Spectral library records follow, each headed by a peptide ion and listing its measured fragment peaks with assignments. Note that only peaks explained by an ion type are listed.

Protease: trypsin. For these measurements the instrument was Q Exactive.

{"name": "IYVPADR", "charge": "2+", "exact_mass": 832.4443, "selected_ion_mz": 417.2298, "peak_list": [[72.082, 17, "immonium V"], [86.097, 100, "immonium L/I"], [88.040, 2, "immonium D"], [112.087, 3, "immonium R-NH3"], [136.076, 55, "immonium Y"], [141.103, 2, "int PA-CO"], [158.093, 4, "y1-NH3"], [169.098, 3, "int PA"], [175.119, 42, "y1"], [229.622, 13, "y4++"], [249.160, 77, "a2"], [273.120, 2, "y2-NH3"], [277.155, 41, "b2"], [284.125, 3, "int PAD"], [290.147, 2, "y2"], [344.158, 3, "y3-NH3"], [361.185, 4, "y3"], [441.211, 13, "y4-NH3"], [458.237, 99, "y4"], [539.297, 3, "y5-H2O"], [557.305, 50, "y5"], [720.367, 25, "y6"]]}
Probability: 99%

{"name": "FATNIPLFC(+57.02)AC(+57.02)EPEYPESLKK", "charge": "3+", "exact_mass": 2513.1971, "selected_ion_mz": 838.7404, "peak_list": [[183.149, 15, "int IP-CO"], [191.118, 18, "a2"], [211.144, 19, "int IP"], [216.098, 22, "int TN"], [219.113, 19, "b2"], [227.103, 10, "int EP"], [228.134, 13, "int NI"], [358.213, 12, "int PLF"], [416.192, 9, "b4-H2O"], [434.203, 8, "b4"], [475.324, 9, "y4"], [518.243, 10, "int PLFC(+57.02)"], [519.293, 9, "a5"], [547.288, 14, "b5"], [555.315, 12, "int PESLK"], [589.281, 11, "int PLFC(+57.02)A"], [701.419, 60, "y6"], [864.484, 29, "y7"], [1090.579, 100, "y9"], [1219.623, 19, "y10"], [1379.657, 33, "y11"], [1450.691, 28, "y12"], [1610.718, 34, "y13"], [1757.797, 10, "y14"], [1967.910, 85, "y16"]]}
Probability: 99%

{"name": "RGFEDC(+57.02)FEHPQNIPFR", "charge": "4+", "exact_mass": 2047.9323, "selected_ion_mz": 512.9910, "peak_list": [[158.093, 5, "y1-NH3"], [175.119, 22, "y1"], [226.119, 10, "int PQ"], [305.161, 6, "y2-NH3"], [322.187, 9, "y2"], [333.203, 9, "a3"], [340.162, 19, "int PQN"], [361.198, 20, "b3"], [402.212, 9, "y3-NH3"], [414.178, 6, "int FEH"], [419.240, 100, "y3"], [462.247, 7, "a4"], [490.241, 16, "b4"], [587.260, 5, "b5-H2O"], [605.267, 40, "b5"], [765.301, 8, "b6"], [854.453, 8, "y7-NH3"], [871.480, 59, "y7"], [912.368, 5, "b7"], [1013.414, 6, "a8"], [1023.401, 11, "b8-H2O"], [1041.410, 36, "b8"], [1150.477, 11, "a9"], [1160.454, 18, "b9-H2O"], [1178.468, 64, "b9"], [1275.523, 5, "b10"], [1284.650, 6, "y10"], [1375.589, 8, "a11"], [1385.566, 6, "b11-H2O"], [1403.581, 15, "b11"], [1489.629, 15, "a12"], [1517.626, 25, "b12"]]}
Probability: 99%